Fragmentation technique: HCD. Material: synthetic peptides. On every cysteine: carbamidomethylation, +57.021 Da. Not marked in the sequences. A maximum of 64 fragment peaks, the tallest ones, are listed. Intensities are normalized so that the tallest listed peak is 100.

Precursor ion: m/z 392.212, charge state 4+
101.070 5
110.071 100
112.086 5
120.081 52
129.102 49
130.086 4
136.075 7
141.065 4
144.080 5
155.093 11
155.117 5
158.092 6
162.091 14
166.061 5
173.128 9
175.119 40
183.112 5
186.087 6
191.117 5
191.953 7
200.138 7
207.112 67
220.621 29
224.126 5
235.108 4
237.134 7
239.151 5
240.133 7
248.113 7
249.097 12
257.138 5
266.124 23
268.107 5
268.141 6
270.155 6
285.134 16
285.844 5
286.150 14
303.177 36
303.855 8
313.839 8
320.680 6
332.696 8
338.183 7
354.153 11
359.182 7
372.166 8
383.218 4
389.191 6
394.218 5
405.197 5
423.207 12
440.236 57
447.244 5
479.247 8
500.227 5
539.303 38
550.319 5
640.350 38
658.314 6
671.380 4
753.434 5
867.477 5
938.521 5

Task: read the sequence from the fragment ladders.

From precursor m/z 392.212 and charge 4+, the neutral mass comes to 1564.819 Da.

With water plus a proton (19.018) as the starting point, the y ladder from the C-terminus reads:
y1 175.119: +156.101 = R
y2 303.177: +128.058 = Q
y3 440.236: +137.059 = H
y4 539.303: +99.067 = V
y5 640.350: +101.047 = T
y6 753.434: +113.084 = L/I
y7 867.477: +114.043 = N
y8 938.521: +71.044 = A
The whole peptide (MH+) lies 627.31 above the last y ion, matching a gap of unknown composition

The b series goes from the N-terminus, and its starting value is a proton (1.007):
b2 235.108: +234.101 = a gap, perhaps A + Y, or F + S, or H + P
b3 372.166: +137.058 = H
b4 500.227: +128.061 = Q

From b 500.227, y 938.521 and the neutral mass: 128.09 = K

Combined: (234.101 Da)HQKANLTVHQR. These steps give only the mass of each gap. L stands for leucine or isoleucine, which have the same mass.

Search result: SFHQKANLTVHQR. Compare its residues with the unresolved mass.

234.101 = SF (calculated 234.100)
Whole peptide: calculated 1564.822 Da, measured 1564.819.

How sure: 99%
Ion assignments: 110.071 Imm-H; 207.112 a2; 440.236 y3; 120.081 Imm-F; 175.119 y1; 640.350 y5; 539.303 y4; 303.177 y2; 220.621 y3^2; 266.124 internal HQ; 285.134 internal FH; 286.150 y2-NH3; 423.207 y3-NH3; 354.153 b3-H2O; 372.166 b3; 200.138 internal KA; 338.183 internal TVH; 237.134 internal VH; 186.087 internal AN; 158.092 y1-NH3; 270.155 y4^2; 320.680 y5^2; 112.086 Imm-R-NH3; 101.070 Imm-Q; 257.138 internal FH-CO; 867.477 y7; 500.227 b4; 394.218 internal HQK; 938.521 y8; 753.434 y6; 235.108 b2